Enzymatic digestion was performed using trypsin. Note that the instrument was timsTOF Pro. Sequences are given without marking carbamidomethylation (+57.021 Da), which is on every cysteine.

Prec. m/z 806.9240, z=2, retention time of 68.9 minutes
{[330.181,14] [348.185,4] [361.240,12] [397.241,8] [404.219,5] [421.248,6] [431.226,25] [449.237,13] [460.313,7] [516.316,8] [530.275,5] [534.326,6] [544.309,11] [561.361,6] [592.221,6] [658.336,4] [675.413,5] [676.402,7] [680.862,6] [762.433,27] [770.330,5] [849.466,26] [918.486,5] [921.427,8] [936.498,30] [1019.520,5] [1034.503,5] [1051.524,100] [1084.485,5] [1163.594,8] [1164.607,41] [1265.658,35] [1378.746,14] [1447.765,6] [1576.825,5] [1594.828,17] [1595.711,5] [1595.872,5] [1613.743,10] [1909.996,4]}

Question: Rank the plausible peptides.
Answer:
- FSLTLDSSSNTVTLK (firm)

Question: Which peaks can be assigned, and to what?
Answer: b3-H2O = 330.181; b3 = 348.185; y3 = 361.240; b4-H2O = 431.226; b4 = 449.237; y4 = 460.313; b5-H2O = 544.309; y5 = 561.361; y6 = 675.413; y13-H2O++ = 680.862; y7 = 762.433; y8 = 849.466; y9-H2O = 918.486; y9 = 936.498; y10-NH3 = 1034.503; y10 = 1051.524; y11 = 1164.607; y12 = 1265.658; y13 = 1378.746; y14-H2O = 1447.765